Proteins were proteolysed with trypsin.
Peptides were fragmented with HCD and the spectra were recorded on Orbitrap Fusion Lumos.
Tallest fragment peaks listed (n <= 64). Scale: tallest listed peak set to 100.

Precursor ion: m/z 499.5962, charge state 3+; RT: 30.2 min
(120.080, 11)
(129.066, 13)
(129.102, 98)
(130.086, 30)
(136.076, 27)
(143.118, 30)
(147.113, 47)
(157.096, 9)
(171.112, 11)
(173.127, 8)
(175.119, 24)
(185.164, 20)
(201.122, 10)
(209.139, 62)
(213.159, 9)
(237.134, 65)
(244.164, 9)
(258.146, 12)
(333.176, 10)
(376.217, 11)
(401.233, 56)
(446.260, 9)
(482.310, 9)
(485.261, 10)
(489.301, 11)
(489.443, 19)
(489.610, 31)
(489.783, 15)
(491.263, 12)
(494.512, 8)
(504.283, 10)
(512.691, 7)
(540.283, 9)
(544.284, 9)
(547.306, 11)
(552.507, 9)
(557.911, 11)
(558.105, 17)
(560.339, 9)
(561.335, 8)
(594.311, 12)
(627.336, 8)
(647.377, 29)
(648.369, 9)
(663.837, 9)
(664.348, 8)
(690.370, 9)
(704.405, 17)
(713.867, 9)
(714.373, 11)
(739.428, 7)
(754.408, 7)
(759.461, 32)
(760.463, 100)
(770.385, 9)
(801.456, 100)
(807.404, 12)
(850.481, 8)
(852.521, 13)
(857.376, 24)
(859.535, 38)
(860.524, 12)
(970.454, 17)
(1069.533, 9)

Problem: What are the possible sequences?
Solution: AVKYVEC(cam)SALTQK
Confidence: 0.99
Other possibilities: none close

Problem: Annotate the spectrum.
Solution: 147.113 -> y1; 376.217 -> y3; 489.301 -> y4; 560.339 -> y5; 647.377 -> y6; 807.404 -> y7; 663.837 -> y11²⁺; 171.112 -> b2; 561.335 -> b5; 690.370 -> b6; 129.102 -> y1-H2O; 130.086 -> y1-NH3; 258.146 -> y2-NH3; 143.118 -> a2; 136.076 -> imm Y
Looks chimeric with: HVLVTLGEK [z=2] - 237.134 -> b2; 333.176 -> y3; 446.260 -> y4; 547.306 -> y5; 759.461 -> y7